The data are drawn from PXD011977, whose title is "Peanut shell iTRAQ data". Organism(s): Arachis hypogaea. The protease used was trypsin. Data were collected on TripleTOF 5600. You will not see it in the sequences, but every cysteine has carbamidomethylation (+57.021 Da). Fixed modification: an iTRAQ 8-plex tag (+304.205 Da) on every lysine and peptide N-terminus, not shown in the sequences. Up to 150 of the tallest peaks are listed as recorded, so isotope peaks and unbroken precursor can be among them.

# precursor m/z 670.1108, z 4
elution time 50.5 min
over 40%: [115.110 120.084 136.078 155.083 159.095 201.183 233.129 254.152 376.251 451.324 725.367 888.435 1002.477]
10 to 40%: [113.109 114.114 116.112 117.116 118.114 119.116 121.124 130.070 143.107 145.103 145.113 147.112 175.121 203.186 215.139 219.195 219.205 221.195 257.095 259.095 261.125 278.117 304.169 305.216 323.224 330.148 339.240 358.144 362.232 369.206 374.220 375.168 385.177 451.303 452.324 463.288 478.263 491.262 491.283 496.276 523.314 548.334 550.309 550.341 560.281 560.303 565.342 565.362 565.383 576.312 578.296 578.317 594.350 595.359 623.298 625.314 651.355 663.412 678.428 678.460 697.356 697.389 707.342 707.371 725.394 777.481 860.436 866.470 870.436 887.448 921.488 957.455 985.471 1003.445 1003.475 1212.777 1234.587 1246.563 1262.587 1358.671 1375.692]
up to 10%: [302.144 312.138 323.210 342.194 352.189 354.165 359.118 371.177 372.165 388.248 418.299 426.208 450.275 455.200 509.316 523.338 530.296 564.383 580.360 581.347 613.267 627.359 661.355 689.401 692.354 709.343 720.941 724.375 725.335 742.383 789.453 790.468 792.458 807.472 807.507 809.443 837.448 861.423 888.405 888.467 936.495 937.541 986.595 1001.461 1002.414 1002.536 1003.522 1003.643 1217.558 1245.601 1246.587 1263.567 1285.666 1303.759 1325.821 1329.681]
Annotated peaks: 451.324 (y(1) +K) | 565.362 (y(2) +N) | 678.428 (y(3) +L) | 807.472 (y(4) +E) | 362.232 (b(1) +G) | 491.283 (b(2) +E) | 578.317 (b(3) +S) | 725.367 (b(4) +F) | 888.435 (b(5) +Y) | 1002.477 (b(6) +N) | 1262.587 (b(8) +PY) | 1375.692 (b(9) +I) | 548.334 (y(2)-NH3) | 790.468 (y(4)-NH3) | 594.350 (y(8)-H2O++) | 560.303 (b(3)-H2O) | 707.371 (b(4)-H2O) | 870.436 (b(5)-H2O) | 985.471 (b(6)-NH3) | 1358.671 (b(9)-NH3) | 463.288 (a(2)) | 550.309 (a(3)) | 860.436 (a(5)) | 496.276 (internal PGVLE) | 625.314 (internal PGVLEE) | 136.078 (Imm-Y) | 113.109 (reporter) | 114.114 (reporter) | 115.110 (reporter) | 116.112 (reporter) | 117.116 (reporter) | 118.114 (reporter) | 119.116 (reporter) | 452.324 (y(1) iso1) | 1003.475 (b(6) iso1)
Suggested sequence: GESFYNPYIPGVLEELNK
Assignment confidence: 99%
PTMs: only the fixed ones; Elemental formula: C110[13C]14H189N27[15N]2O36; Calculated mass: 2676.4260 Da; Precursor error: -4.5 ppm; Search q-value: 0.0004; Observed mass: 2676.414 Da; Residues whose order the peaks leave open: P7-Y8, P10-E14